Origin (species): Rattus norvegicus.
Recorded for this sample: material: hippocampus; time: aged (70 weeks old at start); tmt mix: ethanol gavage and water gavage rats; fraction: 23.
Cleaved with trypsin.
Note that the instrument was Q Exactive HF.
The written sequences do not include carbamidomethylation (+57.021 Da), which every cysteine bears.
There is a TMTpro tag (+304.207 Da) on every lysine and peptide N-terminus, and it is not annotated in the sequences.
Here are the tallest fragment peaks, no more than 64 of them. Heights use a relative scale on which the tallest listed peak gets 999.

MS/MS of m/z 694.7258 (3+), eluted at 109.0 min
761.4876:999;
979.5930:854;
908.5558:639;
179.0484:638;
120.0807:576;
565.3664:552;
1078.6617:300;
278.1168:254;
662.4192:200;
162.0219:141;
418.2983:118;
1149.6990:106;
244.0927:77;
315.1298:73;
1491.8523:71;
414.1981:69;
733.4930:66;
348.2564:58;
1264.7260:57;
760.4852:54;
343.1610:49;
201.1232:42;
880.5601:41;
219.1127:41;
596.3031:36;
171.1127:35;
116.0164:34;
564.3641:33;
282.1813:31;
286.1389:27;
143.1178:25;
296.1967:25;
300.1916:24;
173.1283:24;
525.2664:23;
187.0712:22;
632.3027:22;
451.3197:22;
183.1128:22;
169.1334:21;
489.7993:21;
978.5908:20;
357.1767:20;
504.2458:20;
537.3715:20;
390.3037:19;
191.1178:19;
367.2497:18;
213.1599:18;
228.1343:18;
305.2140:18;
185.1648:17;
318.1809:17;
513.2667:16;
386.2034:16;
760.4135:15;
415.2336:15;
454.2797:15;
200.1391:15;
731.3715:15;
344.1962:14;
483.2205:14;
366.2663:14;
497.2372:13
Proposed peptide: LFPVFAVADQVISIVC (prob. 0.99)
Formula: C92[13C]7H157N19[15N]2O25S | Share of listed intensity explained: 90% | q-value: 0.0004 | Source protein: B box and SPRY domain-containing protein (Bspry, Q6P6S3) | Position in protein: 433-448 | Residues the ladder does not order: Q10-V11, I12-I14
Ions assigned:
| m/z | ion |
|---|---|
| 120.0807 | immonium F |
| 143.1178 | int AV-CO |
| 171.1127 | int AV |
| 173.1283 | int IS-CO |
| 179.0484 | y(1) |
| 183.1128 | int IS-H2O |
| 185.1648 | int VI-CO |
| 187.0712 | int AD |
| 191.1178 | int FA-CO |
| 200.1391 | int QV-CO |
| 201.1232 | int IS |
| 213.1599 | int VI |
| 219.1127 | int FA |
| 228.1343 | int QV |
| 244.0927 | int DQ |
| 278.1168 | y(2) |
| 282.1813 | int VIS-H2O |
| 286.1389 | int VAD |
| 300.1916 | int VIS |
| 305.2140 | tag ion |
| 315.1298 | int ADQ |
| 318.1809 | int VFA |
| 343.1610 | int DQV |
| 344.1962 | int FPV |
| 357.1767 | int AVAD |
| 390.3037 | a(1) |
| 414.1981 | int VADQ |
| 415.2336 | int PVFA |
| 418.2983 | b(1) |
| 537.3715 | a(2) |
| 565.3664 | b(2) |
| 662.4192 | b(3) |
| 733.4930 | a(4) |
| 761.4876 | b(4) |
| 880.5601 | a(5) |
| 908.5558 | b(5) |
| 979.5930 | b(6) |
| 1078.6617 | b(7) |
| 1149.6990 | b(8) |
| 1264.7260 | b(9) |
| 1491.8523 | b(11) |